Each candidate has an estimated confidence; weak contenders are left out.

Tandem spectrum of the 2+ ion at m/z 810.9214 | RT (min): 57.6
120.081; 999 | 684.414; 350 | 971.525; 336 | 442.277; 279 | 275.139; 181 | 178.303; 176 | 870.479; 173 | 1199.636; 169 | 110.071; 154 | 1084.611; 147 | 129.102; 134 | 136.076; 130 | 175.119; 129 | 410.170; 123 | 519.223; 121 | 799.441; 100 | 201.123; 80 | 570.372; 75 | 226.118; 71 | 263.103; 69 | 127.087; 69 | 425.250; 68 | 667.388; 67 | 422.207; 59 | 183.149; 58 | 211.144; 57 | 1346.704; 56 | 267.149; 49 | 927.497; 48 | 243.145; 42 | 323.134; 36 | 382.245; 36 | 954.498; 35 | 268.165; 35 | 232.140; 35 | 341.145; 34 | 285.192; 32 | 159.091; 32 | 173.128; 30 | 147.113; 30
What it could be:
1) [Formyl]-VFFDITADNKPLGR	0.85
2) anything else	0.15
Modifications: formylation on the N-terminus
Formula: C74H113N19O22
Bond coverage: 11 of 13
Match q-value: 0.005
Residues the ladder does not order: V1-F2, P11-L12
Interpreted peaks:
120.081; 999 immonium F | 684.414; 350 y6 | 971.525; 336 y9 | 442.277; 279 y4 | 275.139; 181 b2 | 178.303; 176 none | 870.479; 173 y8 | 1199.636; 169 y11 | 110.071; 154 none | 1084.611; 147 y10 | 129.102; 134 none | 136.076; 130 none | 175.119; 129 y1 | 410.170; 123 int(FFD) | 519.223; 121 b4-H2O | 799.441; 100 y7 | 201.123; 80 none | 570.372; 75 y5 | 226.118; 71 none | 263.103; 69 int(FD) | 127.087; 69 none | 425.250; 68 y4-NH3 | 667.388; 67 y6-NH3 | 422.207; 59 b3 | 183.149; 58 int(PL-CO) | 211.144; 57 int(PL) | 1346.704; 56 y12 | 267.149; 49 none | 927.497; 48 none | 243.145; 42 int(NK) | 323.134; 36 none | 382.245; 36 none | 954.498; 35 y9-NH3 | 268.165; 35 int(PLG) | 232.140; 35 y2 | 341.145; 34 none | 285.192; 32 none | 159.091; 32 none | 173.128; 30 none | 147.113; 30 none

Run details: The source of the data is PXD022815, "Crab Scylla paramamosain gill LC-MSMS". Biological source: Scylla paramamosain. The peptides come from proteins digested with trypsin. Instrument: Orbitrap Fusion Lumos, HCD.